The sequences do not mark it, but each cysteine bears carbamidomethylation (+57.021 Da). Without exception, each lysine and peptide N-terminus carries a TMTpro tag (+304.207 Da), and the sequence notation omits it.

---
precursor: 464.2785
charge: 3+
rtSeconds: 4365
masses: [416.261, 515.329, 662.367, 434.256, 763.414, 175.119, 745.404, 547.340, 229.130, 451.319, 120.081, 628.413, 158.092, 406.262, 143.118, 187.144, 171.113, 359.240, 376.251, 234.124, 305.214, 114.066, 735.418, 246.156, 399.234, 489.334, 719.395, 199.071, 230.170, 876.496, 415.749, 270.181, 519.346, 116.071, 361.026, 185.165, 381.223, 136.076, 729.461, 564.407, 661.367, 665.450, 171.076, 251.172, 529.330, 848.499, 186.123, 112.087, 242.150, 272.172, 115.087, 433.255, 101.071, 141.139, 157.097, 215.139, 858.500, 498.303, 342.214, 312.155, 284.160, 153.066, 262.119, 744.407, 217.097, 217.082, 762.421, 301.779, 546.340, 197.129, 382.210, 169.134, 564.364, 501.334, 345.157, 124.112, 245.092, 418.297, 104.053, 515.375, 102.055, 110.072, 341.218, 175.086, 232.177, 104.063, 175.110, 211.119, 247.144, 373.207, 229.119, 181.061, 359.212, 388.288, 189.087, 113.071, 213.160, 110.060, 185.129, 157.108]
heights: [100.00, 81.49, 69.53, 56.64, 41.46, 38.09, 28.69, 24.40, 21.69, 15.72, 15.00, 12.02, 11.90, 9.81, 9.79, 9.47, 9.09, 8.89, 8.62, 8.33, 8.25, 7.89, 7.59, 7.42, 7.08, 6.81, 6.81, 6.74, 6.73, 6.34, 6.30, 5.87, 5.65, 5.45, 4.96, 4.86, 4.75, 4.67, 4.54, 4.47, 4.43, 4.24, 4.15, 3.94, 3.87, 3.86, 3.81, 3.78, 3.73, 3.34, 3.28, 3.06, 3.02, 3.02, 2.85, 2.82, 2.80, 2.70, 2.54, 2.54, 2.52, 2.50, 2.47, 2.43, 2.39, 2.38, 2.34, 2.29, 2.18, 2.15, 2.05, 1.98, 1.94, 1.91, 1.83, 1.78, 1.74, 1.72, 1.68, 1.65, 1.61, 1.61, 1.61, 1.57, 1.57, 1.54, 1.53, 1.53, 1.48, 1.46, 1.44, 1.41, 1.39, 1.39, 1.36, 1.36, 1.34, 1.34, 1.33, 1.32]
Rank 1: EIDTLVGIAR
Estimated confidence: 0.99
Elemental formula: C55[13C]7H108N14[15N]2O19
Calculated mass: 1389.8152 Da
Precursor mass error: -1.1 ppm
Matched intensity: 76%
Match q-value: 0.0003
From protein: LysM domain-containing GPI-anchored protein 1 (LYM1, Q93ZH0)
Observed mass: 1389.814 Da
Fragment annotation: 102.055 imm(E) | 112.087 imm(R-NH3) | 143.118 internal GI-CO | 157.097 internal VG | 157.108 y1-H2O | 158.092 y1-NH3 | 171.113 internal GI | 175.119 y1 | 185.129 internal IA | 185.165 internal LV-CO | 187.144 internal TL-CO | 189.087 internal DT-CO | 197.129 internal TL-H2O | 199.071 internal DT-H2O | 213.160 internal LV | 215.139 internal TL | 217.082 internal DT | 229.119 internal ID | 229.130 y2-NH3 | 242.150 internal GIA | 246.156 y2 | 270.181 internal LVG | 305.214 whole tag | 341.218 internal VGIA | 342.214 y3-NH3 | 359.240 y3 | 399.234 y4-NH3 | 406.262 a1 | 416.261 y4 | 434.256 b1 | 498.303 y5-NH3 | 515.329 y5 | 519.346 a2 | 529.330 b2-H2O | 547.340 b2 | 628.413 y6 | 662.367 b3 | 729.461 y7 | 735.418 a4 | 745.404 b4-H2O | 763.414 b4 | 848.499 a5 | 876.496 b5

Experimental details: Sample origin: Arabidopsis thaliana. Recorded for this sample: material: seedlings; medium: MS solid medium. Digestion was done with trypsin. Fragmentation: HCD; instrument: Q Exactive HF.